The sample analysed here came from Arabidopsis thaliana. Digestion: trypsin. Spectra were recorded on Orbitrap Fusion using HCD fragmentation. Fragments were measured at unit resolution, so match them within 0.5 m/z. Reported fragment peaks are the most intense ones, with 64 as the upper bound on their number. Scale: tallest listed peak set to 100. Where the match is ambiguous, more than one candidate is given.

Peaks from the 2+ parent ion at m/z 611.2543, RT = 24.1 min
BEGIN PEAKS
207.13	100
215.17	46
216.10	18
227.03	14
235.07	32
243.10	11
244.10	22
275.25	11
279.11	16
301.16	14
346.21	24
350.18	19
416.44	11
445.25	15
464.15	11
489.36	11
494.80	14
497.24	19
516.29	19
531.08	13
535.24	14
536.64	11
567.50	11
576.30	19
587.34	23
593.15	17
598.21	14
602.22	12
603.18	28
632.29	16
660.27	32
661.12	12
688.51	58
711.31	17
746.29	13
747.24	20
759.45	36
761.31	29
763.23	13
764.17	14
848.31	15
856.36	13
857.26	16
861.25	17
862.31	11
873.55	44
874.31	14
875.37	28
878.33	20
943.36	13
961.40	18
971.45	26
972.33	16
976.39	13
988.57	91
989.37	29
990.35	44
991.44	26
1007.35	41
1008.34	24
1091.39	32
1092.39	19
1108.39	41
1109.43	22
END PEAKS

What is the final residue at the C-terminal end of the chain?
N = asparagine.

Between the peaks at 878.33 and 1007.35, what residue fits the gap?
Taking the difference yields 129.02, in agreement with glutamate (E), residue mass 129.04.

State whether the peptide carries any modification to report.
Modifications to report: none.

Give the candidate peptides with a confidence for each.
LTEDDHYSQN
Probability: 99%

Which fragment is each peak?
- 763.23: y6+
- 878.33: y7+ +D
- 1007.35: y8+ +E
- 1108.39: y9+ +T
- 215.17: b2+ +LT
- 711.31: b6+
- 961.40: b8+ +YS
- 243.10: y2-H2O+
- 244.10: y2-NH3+
- 746.29: y6-NH3+
- 861.25: y7-NH3+
- 856.36: b7-H2O+
- 943.36: b8-H2O+
- 602.22: p-H2O++
- 862.31: y7-NH3+ isotope
- 1008.34: y8+ isotope
- 1109.43: y9+ isotope

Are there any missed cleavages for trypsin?
Zero missed sites.